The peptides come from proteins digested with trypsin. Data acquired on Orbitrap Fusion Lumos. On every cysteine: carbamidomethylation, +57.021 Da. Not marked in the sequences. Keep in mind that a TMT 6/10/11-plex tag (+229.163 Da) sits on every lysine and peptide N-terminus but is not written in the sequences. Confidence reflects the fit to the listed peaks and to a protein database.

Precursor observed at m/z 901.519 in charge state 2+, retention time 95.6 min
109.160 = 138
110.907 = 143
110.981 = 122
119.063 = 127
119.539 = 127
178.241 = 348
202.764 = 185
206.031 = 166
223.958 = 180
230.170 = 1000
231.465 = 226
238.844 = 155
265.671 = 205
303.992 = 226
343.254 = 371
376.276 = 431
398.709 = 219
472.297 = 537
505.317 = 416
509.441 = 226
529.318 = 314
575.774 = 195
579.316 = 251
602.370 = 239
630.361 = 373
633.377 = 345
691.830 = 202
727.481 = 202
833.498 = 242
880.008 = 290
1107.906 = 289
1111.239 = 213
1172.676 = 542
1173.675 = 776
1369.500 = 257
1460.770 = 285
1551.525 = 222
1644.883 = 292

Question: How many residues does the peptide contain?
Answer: Its length is 12 residues.

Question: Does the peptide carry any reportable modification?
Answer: No, there is none to report.

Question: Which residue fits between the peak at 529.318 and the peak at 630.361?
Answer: The match is threonine (T): gap 101.043, residue mass 101.048.

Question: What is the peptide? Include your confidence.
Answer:
#1 IEGTPLETVQEK, secure

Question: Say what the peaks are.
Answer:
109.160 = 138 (none)
110.907 = 143 (none)
110.981 = 122 (none)
119.063 = 127 (none)
119.539 = 127 (none)
178.241 = 348 (none)
202.764 = 185 (none)
206.031 = 166 (none)
223.958 = 180 (none)
230.170 = 1000 (intact tag)
231.465 = 226 (none)
238.844 = 155 (none)
265.671 = 205 (none)
303.992 = 226 (none)
343.254 = 371 (b1)
376.276 = 431 (y1)
398.709 = 219 (none)
472.297 = 537 (b2)
505.317 = 416 (y2)
509.441 = 226 (none)
529.318 = 314 (b3)
575.774 = 195 (none)
579.316 = 251 (none)
602.370 = 239 (a4)
630.361 = 373 (b4)
633.377 = 345 (y3)
691.830 = 202 (none)
727.481 = 202 (none)
833.498 = 242 (y5)
880.008 = 290 (none)
1107.906 = 289 (none)
1111.239 = 213 (none)
1172.676 = 542 (y8)
1173.675 = 776 (y8 M+1)
1369.500 = 257 (none)
1460.770 = 285 (none)
1551.525 = 222 (none)
1644.883 = 292 (none)